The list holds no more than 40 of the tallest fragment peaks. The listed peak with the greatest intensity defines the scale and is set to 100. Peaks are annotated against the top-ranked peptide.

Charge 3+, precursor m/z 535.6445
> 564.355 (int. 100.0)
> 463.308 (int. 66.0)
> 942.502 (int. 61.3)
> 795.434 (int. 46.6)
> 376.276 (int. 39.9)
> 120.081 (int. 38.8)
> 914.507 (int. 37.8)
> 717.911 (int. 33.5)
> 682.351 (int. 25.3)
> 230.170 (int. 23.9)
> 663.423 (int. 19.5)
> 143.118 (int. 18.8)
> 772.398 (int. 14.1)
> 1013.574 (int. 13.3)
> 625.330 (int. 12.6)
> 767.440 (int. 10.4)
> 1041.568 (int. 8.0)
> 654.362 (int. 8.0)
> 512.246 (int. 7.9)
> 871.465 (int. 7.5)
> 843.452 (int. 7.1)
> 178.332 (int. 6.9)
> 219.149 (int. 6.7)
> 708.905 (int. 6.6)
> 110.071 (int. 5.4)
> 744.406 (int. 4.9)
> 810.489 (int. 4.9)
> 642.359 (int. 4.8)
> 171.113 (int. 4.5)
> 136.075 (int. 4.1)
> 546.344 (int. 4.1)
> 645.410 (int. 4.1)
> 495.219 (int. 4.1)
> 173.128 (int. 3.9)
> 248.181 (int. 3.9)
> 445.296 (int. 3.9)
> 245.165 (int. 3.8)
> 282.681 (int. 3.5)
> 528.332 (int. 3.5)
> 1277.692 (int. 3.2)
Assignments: {"120.081": "imm. F", "143.118": "a2", "171.113": "b2", "230.170": "cleaved tag", "282.681": "y3(2+)", "376.276": "y1", "445.296": "y2-18", "463.308": "y2", "512.246": "internal PREE", "546.344": "y3-18", "564.355": "y3", "625.330": "internal PREEL", "645.410": "y4-18", "663.423": "y4", "682.351": "b6", "708.905": "y10-18(2+)", "717.911": "y10(2+)", "767.440": "y11(2+)", "772.398": "internal PREELF", "795.434": "b7", "810.489": "y5", "914.507": "a8", "942.502": "b8", "1013.574": "a9", "1041.568": "b9"}
Peptide candidates:
- AVPREELFVTSK[TMT6plex], probability 0.99
Chemical formula: C70[13C]4H122N17[15N]O21 | Mass error: -1.2 ppm | Intensity explained: 89% | Cleavages seen: 8 of 11 | Protein match: Aldo-keto reductase family 1 member A1 (AKR1A1, P14550) | Species: Homo sapiens | Observed mass: 1603.912 Da

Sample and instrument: Material from Homo sapiens was analysed. The sample: material: cultured cells. Proteins were proteolysed with trypsin. Fragment spectra were generated by HCD and measured on Orbitrap Fusion Lumos.